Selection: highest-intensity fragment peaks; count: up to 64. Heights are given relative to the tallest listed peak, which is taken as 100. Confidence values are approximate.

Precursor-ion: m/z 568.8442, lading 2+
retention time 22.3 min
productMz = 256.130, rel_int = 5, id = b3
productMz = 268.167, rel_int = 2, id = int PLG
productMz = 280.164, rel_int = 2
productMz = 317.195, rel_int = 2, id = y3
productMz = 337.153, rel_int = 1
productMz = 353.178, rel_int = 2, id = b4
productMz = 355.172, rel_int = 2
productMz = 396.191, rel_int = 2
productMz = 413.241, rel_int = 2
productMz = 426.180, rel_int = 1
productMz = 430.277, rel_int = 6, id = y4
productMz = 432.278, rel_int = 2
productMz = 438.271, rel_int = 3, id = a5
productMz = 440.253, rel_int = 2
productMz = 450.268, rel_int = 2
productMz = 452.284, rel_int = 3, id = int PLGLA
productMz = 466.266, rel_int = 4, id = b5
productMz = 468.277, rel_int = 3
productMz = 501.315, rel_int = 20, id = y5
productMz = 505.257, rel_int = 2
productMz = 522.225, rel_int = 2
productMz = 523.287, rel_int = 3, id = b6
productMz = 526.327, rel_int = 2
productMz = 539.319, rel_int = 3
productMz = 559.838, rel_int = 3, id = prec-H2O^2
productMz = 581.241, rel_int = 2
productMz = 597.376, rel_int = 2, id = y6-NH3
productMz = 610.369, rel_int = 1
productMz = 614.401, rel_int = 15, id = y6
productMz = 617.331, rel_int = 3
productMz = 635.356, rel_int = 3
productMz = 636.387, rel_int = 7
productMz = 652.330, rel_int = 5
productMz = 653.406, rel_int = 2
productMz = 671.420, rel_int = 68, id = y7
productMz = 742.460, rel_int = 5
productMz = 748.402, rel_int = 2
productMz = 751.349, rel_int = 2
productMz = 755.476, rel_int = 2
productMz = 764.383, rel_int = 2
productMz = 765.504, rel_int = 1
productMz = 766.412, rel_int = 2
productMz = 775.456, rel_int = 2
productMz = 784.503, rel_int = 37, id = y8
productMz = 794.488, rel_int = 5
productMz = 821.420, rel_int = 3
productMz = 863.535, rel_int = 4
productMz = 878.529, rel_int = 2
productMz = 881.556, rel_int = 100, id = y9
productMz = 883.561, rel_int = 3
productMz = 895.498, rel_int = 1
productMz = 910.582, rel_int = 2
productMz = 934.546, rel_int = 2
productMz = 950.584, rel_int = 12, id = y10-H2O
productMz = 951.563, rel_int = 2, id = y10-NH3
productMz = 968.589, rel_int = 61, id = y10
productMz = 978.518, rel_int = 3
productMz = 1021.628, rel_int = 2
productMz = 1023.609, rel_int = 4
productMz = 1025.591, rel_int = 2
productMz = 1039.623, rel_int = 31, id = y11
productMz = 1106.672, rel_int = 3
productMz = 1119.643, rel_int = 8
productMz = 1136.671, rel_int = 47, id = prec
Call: PASPLGLALAAR
Probability correct: 99%
Modified residues: none
Chemical formula: C51H89N15O14
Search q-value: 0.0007
Protein: SH3 and multiple ankyrin repeat domains protein 1 (Shank1, D3YZU1)
Protein positions: 1353-1364
Taxon: Mus musculus
Observed mass: 1135.674 Da
Termini: one end was not made by the enzyme
Residues the ladder does not order: A10-R12

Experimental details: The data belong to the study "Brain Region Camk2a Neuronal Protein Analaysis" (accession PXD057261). The sample material stems from Mus musculus. Conditions of this sample: extract: BONCAT-labelled protein enrichment (DBCO beads). Digestion enzyme: trypsin. What were the spectra measured on? timsTOF Pro.